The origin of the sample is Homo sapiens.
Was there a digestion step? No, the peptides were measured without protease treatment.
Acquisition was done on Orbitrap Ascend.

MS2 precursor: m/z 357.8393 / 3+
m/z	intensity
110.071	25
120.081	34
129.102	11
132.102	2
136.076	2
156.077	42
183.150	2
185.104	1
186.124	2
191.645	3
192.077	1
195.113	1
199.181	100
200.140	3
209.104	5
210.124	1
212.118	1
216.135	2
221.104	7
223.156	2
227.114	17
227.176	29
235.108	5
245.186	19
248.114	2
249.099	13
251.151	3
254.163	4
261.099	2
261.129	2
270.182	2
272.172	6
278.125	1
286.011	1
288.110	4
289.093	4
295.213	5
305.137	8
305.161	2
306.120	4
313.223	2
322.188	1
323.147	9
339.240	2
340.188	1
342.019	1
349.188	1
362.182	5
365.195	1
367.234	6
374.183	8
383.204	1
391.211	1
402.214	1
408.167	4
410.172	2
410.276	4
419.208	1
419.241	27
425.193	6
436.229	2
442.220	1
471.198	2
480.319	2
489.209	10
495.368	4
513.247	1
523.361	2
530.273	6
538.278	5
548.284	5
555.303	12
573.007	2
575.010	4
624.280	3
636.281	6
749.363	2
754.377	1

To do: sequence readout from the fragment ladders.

The precursor ion (m/z 357.8393, charge 3+) has a neutral mass of 1070.496 Da.

y series from the C-terminal end, starting value H2O + H+ (19.018):
y1 156.077: +137.059 = H
y2 227.114: +71.037 = A
y3 374.183: +147.069 = F
y4 489.209: +115.026 = D
y5 636.281: +147.072 = F
y6 749.363: +113.082 = L/I
Last y ion to MH+: 322.14 = an unassigned stretch

Series: b; read from: N-terminus; start: a proton (1.007):
b ion 323.147: +322.140 = an unassigned stretch
b ion 436.229: +113.082 = L/I

Together the steps give [322.140]LFDFAH, with each open stretch written as its mass. Leu and Ile weigh the same, so both are written L.

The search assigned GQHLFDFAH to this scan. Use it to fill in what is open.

Gap 322.140 -> GQH (322.139)
Its calculated mass is 1070.493 Da, and the precursor gives 1070.496.

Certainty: 99%
Assigned peaks: 110.07 imm(H); 120.08 imm(F); 156.08 y1; 209.10 y2-H2O; 227.11 y2; 305.14 b3-H2O; 306.12 b3-NH3; 323.15 b3; 374.18 y3; 410.17 FDF internal; 419.21 b4-NH3; 436.23 b4; 471.20 y4-H2O; 489.21 y4; 513.25 HLFD internal; 636.28 y5; 749.36 y6
Probable second peptide in the scan: AKLPIEPRF (3+), giving 200.14 b2; 313.22 b3; 322.19 y2; 410.28 b4; 419.24 y3; 523.36 b5; 548.28 y4